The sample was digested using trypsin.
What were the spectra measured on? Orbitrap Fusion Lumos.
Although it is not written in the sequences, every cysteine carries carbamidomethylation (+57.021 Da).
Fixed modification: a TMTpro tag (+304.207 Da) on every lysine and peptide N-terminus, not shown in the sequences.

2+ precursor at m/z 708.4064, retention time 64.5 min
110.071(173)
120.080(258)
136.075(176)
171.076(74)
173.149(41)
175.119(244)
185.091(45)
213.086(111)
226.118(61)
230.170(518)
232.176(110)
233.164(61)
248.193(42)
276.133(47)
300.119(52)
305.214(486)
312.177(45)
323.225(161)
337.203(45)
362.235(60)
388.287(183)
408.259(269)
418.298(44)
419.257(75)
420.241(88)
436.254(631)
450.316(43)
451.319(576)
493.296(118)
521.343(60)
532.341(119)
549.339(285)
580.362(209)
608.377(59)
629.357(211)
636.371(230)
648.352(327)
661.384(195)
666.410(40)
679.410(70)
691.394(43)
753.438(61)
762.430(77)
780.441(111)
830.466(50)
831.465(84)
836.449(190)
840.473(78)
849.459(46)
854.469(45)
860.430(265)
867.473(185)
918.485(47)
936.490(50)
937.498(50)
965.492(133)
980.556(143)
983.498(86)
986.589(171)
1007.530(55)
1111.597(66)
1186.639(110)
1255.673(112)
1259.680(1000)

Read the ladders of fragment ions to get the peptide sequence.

A precursor at m/z 708.4064 with charge 2+ means a neutral mass of 1414.798 Da.

In the y series, reading runs from the C-terminus and begins at water plus a proton (19.018):
y1 451.319: +432.301 = K(+304.21)
y2 580.362: +129.043 = E
y4 780.441: +200.079 = tentatively A + E, order unknown
y5 867.473: +87.032 = S
y6 980.556: +113.083 = L/I
Whole peptide (MH+) minus the last y ion: 435.25 = M with the terminal +304.21

In the b series, reading runs from the N-terminus and begins at a proton (1.007):
b1 436.254: +435.247 = M with the terminal +304.21
b2 549.339: +113.085 = L/I
b3 636.371: +87.032 = S
b5 836.449: +200.078 = tentatively A + E, order unknown
b6 965.492: +129.043 = E
Remaining mass between the last b ion and MH+ - H2O: 432.30 = K(+304.21)

The steps fix MLS{200.078}EK, where a mass stands for residues that they leave open. Mass does not tell L from I, so L stands for either.

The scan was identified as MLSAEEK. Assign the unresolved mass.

The gap of 200.078 is AE, calculated 200.080.
Peptide mass: 1414.799 Da (calculated).

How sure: high, 95%
What each peak is: 436.254: b1 | 451.319: y1 | 305.214: cleaved tag | 549.339: b2 | 408.259: a1 | 636.371: b3 | 580.362: y2 | 836.449: b5 | 867.473: y5 | 980.556: y6 | 965.492: b6 | 780.441: y4 | 762.430: y4-H2O | 521.343: a2 | 608.377: a3 | 937.498: a6 | 849.459: y5-H2O | 691.394: y3-H2O